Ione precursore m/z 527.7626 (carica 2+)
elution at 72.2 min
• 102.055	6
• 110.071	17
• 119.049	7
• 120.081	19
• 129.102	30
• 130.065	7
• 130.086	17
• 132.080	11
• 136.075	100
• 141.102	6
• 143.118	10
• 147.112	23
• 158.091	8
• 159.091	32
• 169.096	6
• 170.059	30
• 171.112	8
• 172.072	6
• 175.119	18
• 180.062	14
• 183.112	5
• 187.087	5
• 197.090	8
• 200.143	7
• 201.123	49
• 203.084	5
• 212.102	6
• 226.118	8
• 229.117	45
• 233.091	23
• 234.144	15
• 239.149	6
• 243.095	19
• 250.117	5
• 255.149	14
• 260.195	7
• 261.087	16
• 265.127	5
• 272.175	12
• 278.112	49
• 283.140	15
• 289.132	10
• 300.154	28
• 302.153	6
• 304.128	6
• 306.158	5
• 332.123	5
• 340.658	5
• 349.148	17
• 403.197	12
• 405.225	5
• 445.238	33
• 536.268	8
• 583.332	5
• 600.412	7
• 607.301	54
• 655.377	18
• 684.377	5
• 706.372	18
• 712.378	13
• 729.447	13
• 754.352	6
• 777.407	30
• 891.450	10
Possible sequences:
* YNAVAMVMR (secure, 99%)
Modified residues: none
Formula: C45H75N13O12S2
Calculated mass: 1053.5100 Da
Matched intensity: 36%
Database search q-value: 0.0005
Peak labels:
mz,ion
136.075,immonium Y
158.091,y1-17
175.119,y1
250.117,a2
261.087,b2-17
278.112,b2
289.132,y2-17
302.153,int VAM
306.158,y2
332.123,b3-17
349.148,b3
405.225,y3
536.268,y4
607.301,y5
706.372,y6
777.407,y7
891.450,y8

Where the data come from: Digestion: trypsin. Recorded with HCD fragmentation (instrument: Q Exactive).